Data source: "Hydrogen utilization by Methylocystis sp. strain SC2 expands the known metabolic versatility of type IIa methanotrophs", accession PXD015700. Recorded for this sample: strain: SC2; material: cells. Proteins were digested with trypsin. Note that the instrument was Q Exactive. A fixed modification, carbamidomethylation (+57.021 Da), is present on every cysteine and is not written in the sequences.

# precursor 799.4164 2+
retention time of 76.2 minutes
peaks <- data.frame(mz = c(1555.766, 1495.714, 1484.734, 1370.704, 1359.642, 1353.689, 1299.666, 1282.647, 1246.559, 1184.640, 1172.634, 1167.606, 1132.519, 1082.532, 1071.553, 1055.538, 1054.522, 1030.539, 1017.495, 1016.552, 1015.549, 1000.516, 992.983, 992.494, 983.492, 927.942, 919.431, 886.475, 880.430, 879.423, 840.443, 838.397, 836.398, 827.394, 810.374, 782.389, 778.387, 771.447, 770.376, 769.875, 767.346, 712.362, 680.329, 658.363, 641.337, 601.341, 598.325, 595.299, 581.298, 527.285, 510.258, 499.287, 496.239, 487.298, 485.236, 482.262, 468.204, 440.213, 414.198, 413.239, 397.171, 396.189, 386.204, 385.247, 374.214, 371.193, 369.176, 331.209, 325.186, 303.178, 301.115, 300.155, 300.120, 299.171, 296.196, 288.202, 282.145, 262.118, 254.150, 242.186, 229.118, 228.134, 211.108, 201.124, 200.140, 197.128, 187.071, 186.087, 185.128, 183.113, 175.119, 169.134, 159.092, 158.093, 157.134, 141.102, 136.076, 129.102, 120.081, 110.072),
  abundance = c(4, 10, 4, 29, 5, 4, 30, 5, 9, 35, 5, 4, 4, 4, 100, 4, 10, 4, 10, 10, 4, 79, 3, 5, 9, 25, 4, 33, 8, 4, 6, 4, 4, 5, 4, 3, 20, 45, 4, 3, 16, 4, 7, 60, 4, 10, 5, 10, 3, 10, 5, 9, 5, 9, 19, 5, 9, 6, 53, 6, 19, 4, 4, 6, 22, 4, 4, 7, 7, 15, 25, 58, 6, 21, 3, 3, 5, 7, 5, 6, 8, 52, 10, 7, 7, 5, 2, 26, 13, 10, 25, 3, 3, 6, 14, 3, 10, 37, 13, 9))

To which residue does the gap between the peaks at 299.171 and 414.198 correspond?
The gap comes to 115.027. The residue that fits is aspartate (D), residue mass 115.027.

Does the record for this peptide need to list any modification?
No, none to report.

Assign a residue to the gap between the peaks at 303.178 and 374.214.
Gap 71.036: alanine (A), residue mass 71.037.

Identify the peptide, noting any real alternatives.
INADLANDLGNLAQR
Reliability: 99%

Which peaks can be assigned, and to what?
157.134 internal-LA-CO
158.093 y1-NH3+
175.119 y1+
185.128 internal-LA
186.087 internal-NA
187.071 internal-AD
200.140 a2+
201.124 internal-DL-CO
211.108 b2-NH3+
228.134 b2+
229.118 internal-DL
282.145 b3-NH3+
299.171 b3+
300.155 internal-ADL
301.115 internal-NAD
303.178 y2+
371.193 internal-ADLA
374.214 y3+
386.204 a4+
396.189 b4-H2O+
397.171 b4-NH3+
414.198 b4+
487.298 y4+
499.287 a5+
510.258 b5-NH3+
527.285 b5+
581.298 b6-NH3+
598.325 b6+
601.341 y5+
641.337 y6-NH3+
658.363 y6+
712.362 b7+
771.447 y7+
827.394 b8+
886.475 y8+
983.492 y9-NH3+
1000.516 y9+
1054.522 y10-NH3+
1071.553 y10+
1167.606 y11-NH3+
1184.640 y11+
1282.647 y12-NH3+
1299.666 y12+
1370.704 y13+
1484.734 y14+

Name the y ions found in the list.
y1, y2, y3, y4, y5, y6, y7, y8, y9, y10, y11, y12, y13 and y14.

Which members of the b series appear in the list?
b2, b3, b4, b5, b6, b7 and b8.

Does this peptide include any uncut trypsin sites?
No site was missed.

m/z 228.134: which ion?
Ion b2+ is the peak at m/z 228.134: the first 2 residues (IN), charge 1+.